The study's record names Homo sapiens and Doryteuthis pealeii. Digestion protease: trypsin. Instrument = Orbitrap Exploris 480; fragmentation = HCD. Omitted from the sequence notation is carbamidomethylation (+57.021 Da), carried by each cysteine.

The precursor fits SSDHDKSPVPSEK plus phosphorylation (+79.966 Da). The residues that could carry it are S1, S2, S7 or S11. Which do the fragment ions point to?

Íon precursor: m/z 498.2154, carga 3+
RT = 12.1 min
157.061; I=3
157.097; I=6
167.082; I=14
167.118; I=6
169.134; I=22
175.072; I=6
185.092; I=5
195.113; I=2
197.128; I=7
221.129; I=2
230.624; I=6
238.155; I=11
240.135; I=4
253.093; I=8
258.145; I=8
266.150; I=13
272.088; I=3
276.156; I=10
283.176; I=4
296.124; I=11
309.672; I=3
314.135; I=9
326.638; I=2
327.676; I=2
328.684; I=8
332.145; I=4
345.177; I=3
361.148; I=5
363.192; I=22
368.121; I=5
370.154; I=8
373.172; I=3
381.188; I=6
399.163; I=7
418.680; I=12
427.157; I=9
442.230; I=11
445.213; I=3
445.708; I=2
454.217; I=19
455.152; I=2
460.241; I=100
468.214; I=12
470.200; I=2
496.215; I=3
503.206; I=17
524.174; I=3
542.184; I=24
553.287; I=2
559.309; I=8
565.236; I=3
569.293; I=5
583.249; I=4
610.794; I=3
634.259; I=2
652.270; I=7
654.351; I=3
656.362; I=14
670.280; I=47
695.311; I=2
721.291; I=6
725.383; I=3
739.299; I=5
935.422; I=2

The modified residue is S7: SSDHDKS[+79.9663]PVPSEK. Compatible with y4 at 460.241, y5 at 559.309 and y6 at 656.362: S7. Not compatible: S11. Judged by b4 at 427.157, b5 at 542.184 and b6 at 670.280, the fit is to S7 and not to S2. For b4 at 427.157, b5 at 542.184 and b6 at 670.280, S7 gives a match and placement on S1 gives none.

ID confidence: 99%
Interpreted peaks: 460.24 -> y4, 670.28 -> b6, 542.18 -> b5, 169.13 -> int PV-CO, 167.08 -> int PS-H2O, 656.36 -> y6, 468.21 -> b9-H3PO4^2, 418.68 -> b8-H3PO4^2, 442.23 -> y4-H2O, 296.12 -> int PSE-H2O, 276.16 -> y2, 427.16 -> b4, 314.14 -> int PSE, 253.09 -> int DH, 559.31 -> y5, 370.15 -> b7-H3PO4^2, 258.15 -> y2-H2O, 328.68 -> y6^2, 399.16 -> a4, 652.27 -> b6-H2O, 197.13 -> int PV, 381.19 -> int HDK, 157.10 -> int PS-CO, 230.62 -> y4^2, 175.07 -> b2, 739.30 -> b7-H3PO4, 185.09 -> int PS, 368.12 -> int DHD, 610.79 -> y11-H3PO4^2, 345.18 -> y3-H2O, 725.38 -> y7-H3PO4, 524.17 -> b5-H2O, 496.22 -> int DHDK, 272.09 -> b3-H2O, 157.06 -> b2-H2O, 326.64 -> b6-H2O^2, 553.29 -> y10-H3PO4^2, 935.42 -> b9-H3PO4, 455.15 -> int SDHD